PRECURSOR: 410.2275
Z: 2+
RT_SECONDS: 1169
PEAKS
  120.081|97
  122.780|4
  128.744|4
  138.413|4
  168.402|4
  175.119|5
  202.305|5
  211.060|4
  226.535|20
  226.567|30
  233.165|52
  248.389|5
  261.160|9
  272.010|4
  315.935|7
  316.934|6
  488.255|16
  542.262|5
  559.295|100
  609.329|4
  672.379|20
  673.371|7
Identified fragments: 120.08 [immonium F] | 175.12 [y1] | 233.17 [a2] | 261.16 [b2] | 488.26 [y4] | 559.30 [y5] | 672.38 [y6]
Best hit: FLANQAR - fairly high
Mods: none; Share of listed intensity explained: 72%; Backbone bonds with an ion: 4 of 6; Organism: Fervidobacterium gondwanense; Observed mass: 818.440 Da

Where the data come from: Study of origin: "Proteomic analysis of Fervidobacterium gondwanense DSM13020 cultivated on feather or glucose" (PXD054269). Origin (species): Fervidobacterium gondwanense DSM 13020. Proteolytic enzyme: trypsin. The mass spectrometer was Orbitrap Exploris 480.